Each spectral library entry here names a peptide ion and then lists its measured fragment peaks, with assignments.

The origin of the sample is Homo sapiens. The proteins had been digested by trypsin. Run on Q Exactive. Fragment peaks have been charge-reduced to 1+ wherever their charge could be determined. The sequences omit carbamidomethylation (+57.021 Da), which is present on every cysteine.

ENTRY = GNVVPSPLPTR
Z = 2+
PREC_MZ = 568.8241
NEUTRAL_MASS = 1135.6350
MZ | I(rel) | annotation
:-: | :-: | :-:
120.082 | 56 | 
126.056 | 3 | 
127.051 | 5 | 
127.087 | 4 | 
129.067 | 4 | 
129.103 | 25 | 
130.066 | 3 | 
130.087 | 8 | 
136.077 | 60 | 
140.144 | 4 | 
144.049 | 22 | 
146.045 | 4 | 
147.114 | 13 | 
155.046 | 6 | b2-NH3
155.071 | 4 | 
155.119 | 3 | 
157.098 | 3 | 
157.135 | 5 | 
158.093 | 3 | y1-NH3
159.093 | 3 | 
159.114 | 5 | 
160.044 | 5 | 
171.078 | 6 | 
172.073 | 62 | b2
174.161 | 6 | 
175.120 | 22 | y1
178.055 | 53 | 
180.050 | 8 | 
181.087 | 3 | 
183.151 | 6 | 
185.094 | 4 | 
187.109 | 4 | 
189.089 | 3 | 
191.120 | 3 | 
197.131 | 3 | 
201.125 | 5 | 
210.027 | 20 | 
212.023 | 6 | 
223.110 | 4 | 
226.120 | 5 | 
235.145 | 7 | 
243.147 | 14 | a3
249.125 | 5 | 
253.095 | 5 | 
263.140 | 6 | 
264.074 | 4 | 
271.142 | 35 | b3
310.178 | 14 | 
342.180 | 5 | 
344.217 | 4 | 
350.175 | 9 | 
356.196 | 10 | y3-NH3
373.222 | 6 | y3
406.164 | 3 | 
409.248 | 4 | PLPT internal
572.316 | 3 | 
583.361 | 9 | y5
670.395 | 6 | y6
671.386 | 3 | 
749.437 | 3 | y7-H2O
750.428 | 4 | y7-NH3
758.414 | 5 | 
767.446 | 100 | y7
866.520 | 6 | y8
Conf.: almost certain